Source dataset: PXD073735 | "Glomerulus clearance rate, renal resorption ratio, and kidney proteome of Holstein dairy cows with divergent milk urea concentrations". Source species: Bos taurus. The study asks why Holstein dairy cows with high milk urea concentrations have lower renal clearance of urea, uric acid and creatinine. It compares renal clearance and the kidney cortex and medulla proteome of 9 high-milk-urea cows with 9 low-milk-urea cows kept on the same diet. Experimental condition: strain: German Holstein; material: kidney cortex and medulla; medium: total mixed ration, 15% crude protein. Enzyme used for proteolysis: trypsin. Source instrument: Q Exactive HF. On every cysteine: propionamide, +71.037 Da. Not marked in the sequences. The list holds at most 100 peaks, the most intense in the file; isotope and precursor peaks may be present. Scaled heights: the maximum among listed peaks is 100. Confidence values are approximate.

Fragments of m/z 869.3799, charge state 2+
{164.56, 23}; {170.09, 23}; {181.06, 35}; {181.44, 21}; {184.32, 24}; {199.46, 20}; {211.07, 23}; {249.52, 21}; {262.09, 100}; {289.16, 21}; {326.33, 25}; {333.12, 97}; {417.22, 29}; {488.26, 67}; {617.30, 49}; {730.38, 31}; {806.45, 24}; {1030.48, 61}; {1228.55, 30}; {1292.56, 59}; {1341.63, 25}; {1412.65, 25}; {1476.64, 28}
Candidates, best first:
- NM[+15.9949]ALDM[+15.9949]GNEIEAQNR (prob. 99%)
Modified residues: oxidation on M2 and oxidation on M6
Precursor mass error: -0.3 ppm
Intensity explained: 63%
Bond coverage: 9 of 14
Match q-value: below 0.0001
Source protein: Synaptosomal-associated protein (SNAP23, A0ABZ3NNG4)
Position in protein: 179-193
Residues whose order the peaks leave open: N1-M2, D5-M6, G7-E9, N14-R15
Assigned peaks:
262.09 b2
333.12 b3
488.26 y4
1030.48 y9
1292.56 y11
617.30 y5
730.38 y6
1228.55 y11-CH4SO
417.22 y3
289.16 y2